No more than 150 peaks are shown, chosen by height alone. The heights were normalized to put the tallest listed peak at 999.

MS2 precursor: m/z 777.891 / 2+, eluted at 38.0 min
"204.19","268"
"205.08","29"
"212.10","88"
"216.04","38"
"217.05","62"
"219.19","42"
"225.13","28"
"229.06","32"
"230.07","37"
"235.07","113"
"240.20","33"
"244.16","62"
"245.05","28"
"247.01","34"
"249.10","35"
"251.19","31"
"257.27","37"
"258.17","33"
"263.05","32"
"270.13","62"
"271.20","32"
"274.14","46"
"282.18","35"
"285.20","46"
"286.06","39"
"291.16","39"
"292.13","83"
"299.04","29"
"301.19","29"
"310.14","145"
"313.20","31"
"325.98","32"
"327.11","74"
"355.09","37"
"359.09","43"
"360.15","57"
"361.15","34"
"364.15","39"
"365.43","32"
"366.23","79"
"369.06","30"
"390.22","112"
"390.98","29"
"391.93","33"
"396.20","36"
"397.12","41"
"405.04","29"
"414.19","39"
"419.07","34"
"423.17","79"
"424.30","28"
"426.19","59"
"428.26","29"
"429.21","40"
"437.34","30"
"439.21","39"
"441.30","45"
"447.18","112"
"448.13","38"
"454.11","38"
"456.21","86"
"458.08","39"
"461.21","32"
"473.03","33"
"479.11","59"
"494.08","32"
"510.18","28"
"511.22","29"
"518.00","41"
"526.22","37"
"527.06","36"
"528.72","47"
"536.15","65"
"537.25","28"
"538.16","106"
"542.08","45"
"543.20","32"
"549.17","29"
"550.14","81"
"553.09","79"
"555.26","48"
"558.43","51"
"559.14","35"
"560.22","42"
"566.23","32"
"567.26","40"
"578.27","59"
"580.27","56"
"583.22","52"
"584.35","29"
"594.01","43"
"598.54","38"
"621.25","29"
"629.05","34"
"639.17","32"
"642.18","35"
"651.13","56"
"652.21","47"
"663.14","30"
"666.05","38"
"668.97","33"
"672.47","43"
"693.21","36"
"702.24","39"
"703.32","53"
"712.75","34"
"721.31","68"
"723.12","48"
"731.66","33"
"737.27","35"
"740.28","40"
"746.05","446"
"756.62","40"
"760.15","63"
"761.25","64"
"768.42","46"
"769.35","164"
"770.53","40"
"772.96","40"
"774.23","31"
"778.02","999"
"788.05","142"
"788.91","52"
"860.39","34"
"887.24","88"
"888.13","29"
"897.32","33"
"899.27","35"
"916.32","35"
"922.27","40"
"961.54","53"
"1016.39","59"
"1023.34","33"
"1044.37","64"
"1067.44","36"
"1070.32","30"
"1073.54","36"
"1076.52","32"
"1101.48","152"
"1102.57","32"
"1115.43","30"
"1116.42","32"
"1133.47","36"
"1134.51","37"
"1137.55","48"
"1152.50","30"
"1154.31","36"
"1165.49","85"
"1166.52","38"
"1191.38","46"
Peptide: RLAIEM[Oxidation]GSSFGWGK - firm, 99%
Modifications: oxidation on M6
Monoisotopic mass: 1553.7660 Da
Backbone bonds with an ion: 7 of 13
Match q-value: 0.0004
Organism: Bacillus subtilis
Observed mass: 1553.767 Da
Residues whose order the peaks leave open: R1-L2, A3-I4, E5-G7, G13-K14
Peak identities: y2 204.19, b2 270.13, a3 313.20, y3 390.22, y4-18 429.21, b4-17 437.34, y4 447.18, y4 iso1 448.13, y7 768.42, b9 961.54, y10 1101.48, y10 iso1 1102.57, b11 1165.49, b11 iso1 1166.52

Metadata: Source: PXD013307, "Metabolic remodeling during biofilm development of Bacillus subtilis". The sample is from Bacillus subtilis subsp. subtilis NCIB 3610 = ATCC 6051 = DSM 10. The digest was prepared with trypsin. Ion dissociation was performed by HCD. Fragments were measured at unit resolution, so match them within 0.5 m/z.